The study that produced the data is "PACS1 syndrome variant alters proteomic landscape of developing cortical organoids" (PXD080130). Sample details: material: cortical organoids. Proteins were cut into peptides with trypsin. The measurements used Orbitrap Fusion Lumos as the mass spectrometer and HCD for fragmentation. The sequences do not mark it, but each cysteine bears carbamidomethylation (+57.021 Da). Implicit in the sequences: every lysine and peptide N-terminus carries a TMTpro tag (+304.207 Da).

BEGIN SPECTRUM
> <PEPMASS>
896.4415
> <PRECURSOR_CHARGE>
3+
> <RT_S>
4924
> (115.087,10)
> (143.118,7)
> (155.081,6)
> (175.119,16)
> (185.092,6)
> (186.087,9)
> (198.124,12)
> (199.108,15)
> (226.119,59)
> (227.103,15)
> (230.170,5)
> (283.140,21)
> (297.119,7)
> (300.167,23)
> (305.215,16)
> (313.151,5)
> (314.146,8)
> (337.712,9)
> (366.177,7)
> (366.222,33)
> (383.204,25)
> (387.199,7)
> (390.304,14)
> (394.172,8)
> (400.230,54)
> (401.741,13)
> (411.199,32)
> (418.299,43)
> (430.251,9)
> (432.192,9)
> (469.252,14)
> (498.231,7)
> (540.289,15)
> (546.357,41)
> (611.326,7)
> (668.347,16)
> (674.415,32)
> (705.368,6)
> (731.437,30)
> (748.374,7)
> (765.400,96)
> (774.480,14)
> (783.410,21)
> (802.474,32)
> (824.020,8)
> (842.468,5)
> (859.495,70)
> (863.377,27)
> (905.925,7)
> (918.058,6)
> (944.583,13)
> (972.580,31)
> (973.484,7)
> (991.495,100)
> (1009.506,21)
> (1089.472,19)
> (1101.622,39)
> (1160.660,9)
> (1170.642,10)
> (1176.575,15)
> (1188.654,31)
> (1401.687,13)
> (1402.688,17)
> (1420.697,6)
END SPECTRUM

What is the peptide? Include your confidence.
LQQGAGLESPQGQPEPGAAS(+79.97)PQR - 99%

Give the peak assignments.
155.08 (int. PG), 175.12 (y1+), 185.09 (int. SP), 186.09 (int. QG), 198.12 (int. PQ-CO), 199.11 (int. PE-CO), 226.12 (int. PQ), 227.10 (int. PE), 283.14 (int. PQG), 305.22 (cleaved tag), 313.15 (int. SPQ), 314.15 (int. QQG), 383.20 (y3-NH3+), 390.30 (a1+), 400.23 (y3+), 411.20 (int. PQGQ), 418.30 (b1+), 432.19 (y8++), 469.25 (y4-H3PO4+), 540.29 (y5-H3PO4+), 546.36 (b2+), 611.33 (y6-H3PO4+), 668.35 (y7-H3PO4+), 674.42 (b3+), 731.44 (b4+), 765.40 (y8-H3PO4+), 774.48 (a5+), 802.47 (b5+), 842.47 (b6-NH3+), 859.50 (b6+), 863.38 (y8+), 944.58 (a7+), 972.58 (b7+), 991.50 (y10-H3PO4+), 1089.47 (y10+), 1101.62 (b8+), 1160.66 (a9+), 1170.64 (b9-H2O+), 1176.58 (y12-H3PO4+), 1188.65 (b9+), 1401.69 (y14-H3PO4+), 1402.69 (y14-H3PO4+ isotope)